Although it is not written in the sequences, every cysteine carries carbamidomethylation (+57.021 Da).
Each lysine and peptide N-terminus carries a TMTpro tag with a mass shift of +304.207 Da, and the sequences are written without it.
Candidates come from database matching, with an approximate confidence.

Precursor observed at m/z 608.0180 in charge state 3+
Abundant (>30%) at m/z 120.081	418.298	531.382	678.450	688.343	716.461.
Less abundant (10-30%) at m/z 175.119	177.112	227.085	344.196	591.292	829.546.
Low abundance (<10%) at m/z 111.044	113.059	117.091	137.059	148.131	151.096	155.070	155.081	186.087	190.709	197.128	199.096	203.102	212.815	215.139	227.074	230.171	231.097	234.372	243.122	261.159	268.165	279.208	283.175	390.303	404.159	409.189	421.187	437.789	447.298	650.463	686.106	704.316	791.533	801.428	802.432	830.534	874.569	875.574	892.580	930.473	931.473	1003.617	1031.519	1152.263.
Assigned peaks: y1 +R (175.12); y3 +MD (421.19); y5 +GI (591.29); y6 +P (688.34); y7 +L (801.43); y8 +E (930.47); y9 +T (1031.52); b1 +L (418.30); b2 +I (531.38); b3 +F (678.45); b4 +I (791.53); b5 +T (892.58); y3-NH3 (404.16); b5-H2O (874.57); b6-H2O (1003.62); a1 (390.30); internal-PG (155.08); internal-IT-H2O (197.13); internal-TE-CO (203.10); internal-IT (215.14); internal-TE (231.10); internal-IF (261.16); internal-LPG (268.17); imm. F (120.08)
ID: LIFITELPGIMDR (almost certain, 99%)
PTMs: only the fixed ones
Molecular formula: C78[13C]7H141N17[15N]2O22S
Share of listed intensity explained: 68%
Bond coverage: 10 of 12
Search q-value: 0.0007

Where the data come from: Proteins were proteolysed with trypsin. The measurements were made on Orbitrap Exploris 480. These are deconvoluted peaks, so an ion of higher charge, the precursor included, can appear at its 1+ m/z.